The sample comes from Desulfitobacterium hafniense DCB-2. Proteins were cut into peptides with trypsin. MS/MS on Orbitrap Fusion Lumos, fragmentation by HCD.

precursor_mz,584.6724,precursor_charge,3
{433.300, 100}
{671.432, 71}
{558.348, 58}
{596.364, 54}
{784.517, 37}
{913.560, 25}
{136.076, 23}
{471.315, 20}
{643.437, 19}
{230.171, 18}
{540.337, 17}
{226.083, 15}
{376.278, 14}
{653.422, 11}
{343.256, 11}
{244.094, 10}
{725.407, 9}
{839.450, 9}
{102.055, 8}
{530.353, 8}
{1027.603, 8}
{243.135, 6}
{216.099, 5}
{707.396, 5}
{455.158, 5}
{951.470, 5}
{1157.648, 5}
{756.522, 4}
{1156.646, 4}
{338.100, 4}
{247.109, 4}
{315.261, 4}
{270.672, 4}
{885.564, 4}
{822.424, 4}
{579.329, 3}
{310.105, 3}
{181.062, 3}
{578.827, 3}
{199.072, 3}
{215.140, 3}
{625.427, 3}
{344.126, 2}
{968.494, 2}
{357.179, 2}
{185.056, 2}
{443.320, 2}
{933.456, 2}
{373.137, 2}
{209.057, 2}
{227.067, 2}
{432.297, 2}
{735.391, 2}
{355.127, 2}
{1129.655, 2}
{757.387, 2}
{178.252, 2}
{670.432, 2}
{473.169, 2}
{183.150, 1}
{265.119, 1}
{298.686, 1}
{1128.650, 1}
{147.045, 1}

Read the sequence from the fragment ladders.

The precursor ion (m/z 584.6724, charge 3+) has a neutral mass of 1750.995 Da.

Beginning at water plus a proton (19.018), read the y ions from the C-terminus:
y1 376.278: +357.260 = K(+229.16)
y2 433.300: +57.022 = G
y3 596.364: +163.064 = Y
y4 725.407: +129.043 = E
y5 839.450: +114.043 = N
y6 968.494: +129.044 = E
Subtract the last y ion from the whole peptide (MH+): 783.51 = a stretch that the mass alone does not identify

b series read N-terminus first; origin at a proton (1.007):
b1 343.256: +342.249 = L/I with the terminal +229.16
b2 471.315: +128.059 = Q
b3 558.348: +87.033 = S
b4 671.432: +113.084 = L/I
b5 784.517: +113.085 = L/I
b6 913.560: +129.043 = E
b7 1027.603: +114.043 = N
b8 1156.646: +129.043 = E
Subtract the last b ion from the whole peptide (MH+, less water): 577.35 = a stretch that the mass alone does not identify

Answer: the peptide is [TMT6plex]-LQSLLENEYGK[TMT6plex], with calculated mass 1750.987 Da. The masses do not tell L from I, so that choice is not read from the ladders.

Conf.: 99%
Annotated peaks:
imm. E 102.06
imm. Y 136.08
int LE-CO 215.14
int QS 216.10
int EN-H2O 226.08
tag ion 230.17
int LE 243.14
int EN 244.09
y(3)++ 298.69
a(1) 315.26
b(1) 343.26
int ENE-H2O 355.13
int LEN 357.18
int ENE 373.14
y(1) 376.28
y(2) 433.30
a(2) 443.32
b(2) 471.32
a(3) 530.35
b(3)-H2O 540.34
b(3) 558.35
y(3) 596.36
a(4) 643.44
b(4)-H2O 653.42
b(4) 671.43
y(4)-H2O 707.40
y(4) 725.41
a(5) 756.52
b(5) 784.52
y(5)-NH3 822.42
y(5) 839.45
a(6) 885.56
b(6) 913.56
y(6)-NH3 951.47
y(6) 968.49
b(7) 1027.60
a(8) 1128.65
a(8) M+1 1129.66
b(8) 1156.65
b(8) M+1 1157.65